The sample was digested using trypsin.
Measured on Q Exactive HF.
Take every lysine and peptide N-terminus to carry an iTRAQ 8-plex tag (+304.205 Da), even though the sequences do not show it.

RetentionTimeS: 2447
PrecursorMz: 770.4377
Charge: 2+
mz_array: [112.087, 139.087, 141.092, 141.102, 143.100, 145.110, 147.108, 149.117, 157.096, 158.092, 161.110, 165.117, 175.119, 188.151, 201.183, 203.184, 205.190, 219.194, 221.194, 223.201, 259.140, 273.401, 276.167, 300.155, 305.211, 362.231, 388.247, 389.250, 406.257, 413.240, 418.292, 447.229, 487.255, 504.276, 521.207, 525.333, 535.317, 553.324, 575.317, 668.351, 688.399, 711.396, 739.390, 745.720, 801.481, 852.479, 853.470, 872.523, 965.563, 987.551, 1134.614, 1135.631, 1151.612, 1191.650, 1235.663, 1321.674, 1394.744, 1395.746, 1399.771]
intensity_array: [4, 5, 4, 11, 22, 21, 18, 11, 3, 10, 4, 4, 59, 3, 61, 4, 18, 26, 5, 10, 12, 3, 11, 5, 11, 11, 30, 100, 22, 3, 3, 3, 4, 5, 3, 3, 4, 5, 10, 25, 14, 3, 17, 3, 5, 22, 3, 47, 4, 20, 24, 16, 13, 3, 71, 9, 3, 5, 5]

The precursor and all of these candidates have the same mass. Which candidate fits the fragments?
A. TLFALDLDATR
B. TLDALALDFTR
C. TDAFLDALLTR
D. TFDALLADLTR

Candidate D: TFDALLADLTR.

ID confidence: 0.99
Identified fragments:
ion	m/z
y3	389.25
y1	175.12
y8	872.52
b3	668.35
y10	1134.61
b5	852.48
b1	406.26
y9	987.55
b4	739.39
y6	688.40
b8	1151.61
y2-NH3	259.14
tag ion	305.21
y2	276.17
y1-NH3	158.09
y5	575.32
y7	801.48
b2	553.32
y4	504.28
internal DAL	300.16
b2-H2O	535.32
y4-NH3	487.26
R-NH3 immonium	112.09
b6	965.56
a2	525.33
internal DALL	413.24
a4	711.40